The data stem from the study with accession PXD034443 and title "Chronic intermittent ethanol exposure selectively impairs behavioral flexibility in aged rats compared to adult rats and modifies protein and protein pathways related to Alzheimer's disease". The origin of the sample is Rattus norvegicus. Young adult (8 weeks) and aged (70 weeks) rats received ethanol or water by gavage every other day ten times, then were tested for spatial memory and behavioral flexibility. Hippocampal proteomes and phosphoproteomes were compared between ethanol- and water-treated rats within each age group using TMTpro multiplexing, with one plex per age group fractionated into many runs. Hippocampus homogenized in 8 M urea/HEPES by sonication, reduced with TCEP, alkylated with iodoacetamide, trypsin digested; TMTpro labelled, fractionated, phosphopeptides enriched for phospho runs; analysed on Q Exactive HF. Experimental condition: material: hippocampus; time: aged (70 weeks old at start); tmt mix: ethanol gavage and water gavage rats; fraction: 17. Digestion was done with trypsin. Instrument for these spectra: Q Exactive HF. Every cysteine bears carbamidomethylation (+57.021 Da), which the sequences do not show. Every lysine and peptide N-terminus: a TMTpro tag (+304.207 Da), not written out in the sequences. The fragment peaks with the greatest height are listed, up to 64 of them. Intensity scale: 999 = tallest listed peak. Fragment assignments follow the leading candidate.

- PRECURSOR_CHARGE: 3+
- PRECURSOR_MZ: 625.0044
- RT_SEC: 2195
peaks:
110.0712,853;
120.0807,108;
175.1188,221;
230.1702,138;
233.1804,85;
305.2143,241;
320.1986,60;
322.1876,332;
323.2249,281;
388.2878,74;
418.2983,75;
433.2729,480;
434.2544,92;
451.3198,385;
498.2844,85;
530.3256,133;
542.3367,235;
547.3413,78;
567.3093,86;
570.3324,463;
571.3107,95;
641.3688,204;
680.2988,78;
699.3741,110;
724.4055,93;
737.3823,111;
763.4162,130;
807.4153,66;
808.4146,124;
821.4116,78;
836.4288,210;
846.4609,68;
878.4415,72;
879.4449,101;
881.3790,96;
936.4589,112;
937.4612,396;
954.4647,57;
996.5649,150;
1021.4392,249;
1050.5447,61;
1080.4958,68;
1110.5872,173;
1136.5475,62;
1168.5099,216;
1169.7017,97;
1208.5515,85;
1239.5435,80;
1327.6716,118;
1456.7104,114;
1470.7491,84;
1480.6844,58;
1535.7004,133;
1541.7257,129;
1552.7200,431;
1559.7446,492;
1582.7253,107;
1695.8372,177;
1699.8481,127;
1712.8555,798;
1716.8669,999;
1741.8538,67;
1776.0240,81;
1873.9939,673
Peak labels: 175.1188 -> y1+, 434.2544 -> y4++, 498.2844 -> y5++, 1110.5872 -> y6+, 418.2983 -> b1+, 547.3413 -> b2+, 763.4162 -> b4+, 878.4415 -> b5+, 305.2143 -> cleaved tag
Suggested sequence: LETDDQEMKR
Estimated confidence: 90%
Theoretical neutral mass: 1871.9908 Da; Mass error: +0.3 ppm; Intensity explained: 9%; Cleavages seen: 6 of 9; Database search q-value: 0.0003; Taxon: Rattus norvegicus; Precursor neutral mass: 1871.991 Da